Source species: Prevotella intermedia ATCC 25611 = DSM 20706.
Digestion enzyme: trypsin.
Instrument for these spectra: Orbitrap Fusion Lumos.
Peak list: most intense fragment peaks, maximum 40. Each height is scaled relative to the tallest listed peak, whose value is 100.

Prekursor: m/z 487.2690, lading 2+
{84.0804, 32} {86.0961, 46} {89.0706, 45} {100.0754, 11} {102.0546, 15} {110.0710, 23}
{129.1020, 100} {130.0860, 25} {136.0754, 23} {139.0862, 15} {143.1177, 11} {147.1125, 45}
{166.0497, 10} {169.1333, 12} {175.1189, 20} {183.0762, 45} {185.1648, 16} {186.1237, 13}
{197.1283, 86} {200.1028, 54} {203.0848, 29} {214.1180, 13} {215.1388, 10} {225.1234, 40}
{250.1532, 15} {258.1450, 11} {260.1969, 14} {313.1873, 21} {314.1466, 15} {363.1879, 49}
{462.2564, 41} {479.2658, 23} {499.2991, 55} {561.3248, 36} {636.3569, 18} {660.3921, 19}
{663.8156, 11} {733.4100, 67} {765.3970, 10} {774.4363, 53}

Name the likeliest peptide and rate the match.
AQNVVVSEK (confidence 0.99)

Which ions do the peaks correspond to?
ion	m/z
y1	147.1125
y3	363.1879
y4	462.2564
y5	561.3248
y6	660.3921
y7	774.4363
b2	200.1028
b3	314.1466
y1-18	129.1020
y1-17	130.0860
y2-18	258.1450
b2-17	183.0762
internal NVV	313.1873
immonium K-17	84.0804
immonium E	102.0546

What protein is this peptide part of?
Trypsin (CTI16_05770, A0AAJ3RKW2), residues 804 to 812; it is shared, with other genes numbering 5.

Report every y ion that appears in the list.
y1, y3, y4, y5, y6 and y7.

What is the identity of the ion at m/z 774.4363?
m/z 774.4363: y7, the last 7 residues (NVVVSEK), charge 1+.